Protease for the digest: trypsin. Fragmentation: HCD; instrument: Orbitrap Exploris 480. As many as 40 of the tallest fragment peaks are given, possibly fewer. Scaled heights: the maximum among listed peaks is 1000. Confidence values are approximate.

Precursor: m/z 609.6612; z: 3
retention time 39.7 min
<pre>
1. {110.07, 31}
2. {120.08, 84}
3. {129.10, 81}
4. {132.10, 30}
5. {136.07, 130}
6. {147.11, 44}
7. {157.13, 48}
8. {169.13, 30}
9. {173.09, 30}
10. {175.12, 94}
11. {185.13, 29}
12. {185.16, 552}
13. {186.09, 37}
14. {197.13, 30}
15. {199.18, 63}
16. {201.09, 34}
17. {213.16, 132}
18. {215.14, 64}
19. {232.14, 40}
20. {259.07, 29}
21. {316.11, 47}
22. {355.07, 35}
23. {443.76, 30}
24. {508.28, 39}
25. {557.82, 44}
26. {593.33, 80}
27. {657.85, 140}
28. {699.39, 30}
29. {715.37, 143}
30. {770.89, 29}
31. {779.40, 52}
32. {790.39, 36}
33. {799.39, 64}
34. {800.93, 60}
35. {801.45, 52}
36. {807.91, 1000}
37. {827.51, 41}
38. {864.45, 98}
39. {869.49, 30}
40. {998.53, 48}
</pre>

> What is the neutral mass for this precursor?
A neutral mass of 1825.962 Da follows from (m/z − 1.00728) × 3.

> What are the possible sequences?
VIGQDEAVEAVSNAIRR
How sure: confident, 99%
Other contenders: none

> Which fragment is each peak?
157.13 [internal AI-CO], 173.09 [internal EA-CO], 175.12 [y1], 185.13 [internal AI], 185.16 [a2], 186.09 [internal GQ], 201.09 [internal EA], 213.16 [b2], 316.11 [internal DEA], 443.76 [y8++], 508.28 [y9++], 557.82 [y10++], 593.33 [y11++], 657.85 [y12++], 699.39 [y6-NH3], 715.37 [y13++], 770.89 [y14-NH3++], 779.40 [y14++], 799.39 [y15-NH3++], 807.91 [y15++], 864.45 [y16++], 869.49 [y8-NH3], 998.53 [y9-NH3]

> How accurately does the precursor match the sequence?
The expected m/z is 609.6622, making the error -1.6 ppm.